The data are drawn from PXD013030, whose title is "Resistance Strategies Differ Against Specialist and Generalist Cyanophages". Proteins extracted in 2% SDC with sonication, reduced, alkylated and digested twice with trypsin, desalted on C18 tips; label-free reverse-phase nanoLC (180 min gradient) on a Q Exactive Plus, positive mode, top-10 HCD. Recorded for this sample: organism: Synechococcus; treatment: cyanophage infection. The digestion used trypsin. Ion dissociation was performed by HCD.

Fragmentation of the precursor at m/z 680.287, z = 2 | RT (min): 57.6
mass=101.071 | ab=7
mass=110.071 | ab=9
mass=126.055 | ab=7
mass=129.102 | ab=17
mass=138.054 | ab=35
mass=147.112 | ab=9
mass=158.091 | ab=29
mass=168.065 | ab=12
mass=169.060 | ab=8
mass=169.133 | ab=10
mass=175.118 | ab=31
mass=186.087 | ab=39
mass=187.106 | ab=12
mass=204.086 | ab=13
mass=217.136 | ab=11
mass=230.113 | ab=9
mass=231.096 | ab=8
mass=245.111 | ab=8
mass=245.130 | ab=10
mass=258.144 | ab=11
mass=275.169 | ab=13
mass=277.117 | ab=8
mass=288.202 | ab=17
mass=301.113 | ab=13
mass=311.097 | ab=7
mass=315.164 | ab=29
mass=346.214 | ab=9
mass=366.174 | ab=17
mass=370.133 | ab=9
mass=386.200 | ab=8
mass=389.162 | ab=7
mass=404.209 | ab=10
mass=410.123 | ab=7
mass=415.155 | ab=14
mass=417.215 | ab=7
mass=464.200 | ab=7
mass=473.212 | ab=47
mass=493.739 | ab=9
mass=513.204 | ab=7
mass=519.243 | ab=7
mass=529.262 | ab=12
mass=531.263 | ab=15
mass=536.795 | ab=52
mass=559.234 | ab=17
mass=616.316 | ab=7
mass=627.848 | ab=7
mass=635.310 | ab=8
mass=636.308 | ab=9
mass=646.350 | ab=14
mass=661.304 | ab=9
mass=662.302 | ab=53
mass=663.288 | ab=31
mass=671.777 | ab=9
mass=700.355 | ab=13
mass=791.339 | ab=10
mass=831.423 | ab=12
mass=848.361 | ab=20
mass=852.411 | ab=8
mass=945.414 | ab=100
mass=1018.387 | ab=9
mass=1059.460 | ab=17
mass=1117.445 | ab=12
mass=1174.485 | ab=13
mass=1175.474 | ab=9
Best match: NADNPGEMNQNR
Match probability: 0.99
Other possibilities: -
Chemical formula: C51H82N20O22S | Explained intensity: 43% | Bonds covered: 9 of 11 | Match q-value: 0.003 | Precursor neutral mass: 1358.559 Da | Termini: one end was not made by the enzyme | Stretches of unproven order: N1-A2, Q10-N11
Fragment assignments:
- y1, 175.12
- y3, 417.22
- y4, 531.26
- y5, 662.30
- y6, 791.34
- y7, 848.36
- y8, 945.41
- y8²⁺, 473.21
- y9, 1059.46
- y10, 1174.49
- b2, 186.09
- b3, 301.11
- b4, 415.16
- y8-H2O²⁺, 464.20
- b2-NH3, 169.06
- a2, 158.09
- prec-NH3²⁺, 671.78
- immonium Q, 101.07